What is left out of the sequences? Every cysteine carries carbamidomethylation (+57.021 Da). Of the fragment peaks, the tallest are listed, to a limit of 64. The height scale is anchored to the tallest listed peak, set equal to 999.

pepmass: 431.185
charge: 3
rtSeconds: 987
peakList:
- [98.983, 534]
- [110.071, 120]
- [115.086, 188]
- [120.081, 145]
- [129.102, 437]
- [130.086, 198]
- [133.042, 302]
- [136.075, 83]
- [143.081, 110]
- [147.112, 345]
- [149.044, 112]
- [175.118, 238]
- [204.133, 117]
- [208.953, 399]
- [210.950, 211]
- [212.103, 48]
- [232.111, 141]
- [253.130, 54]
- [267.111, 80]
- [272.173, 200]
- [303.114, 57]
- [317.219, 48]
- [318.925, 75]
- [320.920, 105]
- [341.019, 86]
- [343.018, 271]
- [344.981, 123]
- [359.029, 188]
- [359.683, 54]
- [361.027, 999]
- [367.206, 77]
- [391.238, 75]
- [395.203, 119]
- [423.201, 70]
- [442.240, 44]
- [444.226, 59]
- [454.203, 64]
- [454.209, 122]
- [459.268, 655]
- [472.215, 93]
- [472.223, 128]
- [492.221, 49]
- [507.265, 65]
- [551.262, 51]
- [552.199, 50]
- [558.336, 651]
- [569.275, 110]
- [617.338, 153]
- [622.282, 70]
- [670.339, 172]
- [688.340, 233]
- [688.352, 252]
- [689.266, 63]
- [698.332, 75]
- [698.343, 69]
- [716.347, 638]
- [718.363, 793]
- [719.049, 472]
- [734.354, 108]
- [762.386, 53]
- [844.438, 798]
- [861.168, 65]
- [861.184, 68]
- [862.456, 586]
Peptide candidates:
1. HEGVSCDSCLK (confidence 90%)
Modifications: only the fixed ones
Formula: C50H82N16O20S2
Theoretical neutral mass: 1290.5333 Da
Explained intensity: 14%
Cleavages seen: 5 of 10
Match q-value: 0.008
Neutral mass: 1290.533 Da
Order not shown by the fragments: H1-E2, G3-V4, S5-C6, S8-L10
Peak assignments: 147.112 [y1], 507.265 [y4], 622.282 [y5], 267.111 [b2], 423.201 [b4], 212.103 [b4^2], 129.102 [y1-H2O], 130.086 [y1-NH3], 492.221 [b5-H2O], 395.203 [a4], 110.071 [immonium H], 133.042 [immonium C(cam)]

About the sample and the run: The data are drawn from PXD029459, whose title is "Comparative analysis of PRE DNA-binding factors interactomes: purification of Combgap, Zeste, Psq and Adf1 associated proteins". The sample originates from Drosophila melanogaster. Sample details: strain: S2 cells; material: nuclear extract; extract: immunoprecipitation eluate. For digestion, trypsin was used. Data acquired on Orbitrap Fusion Lumos.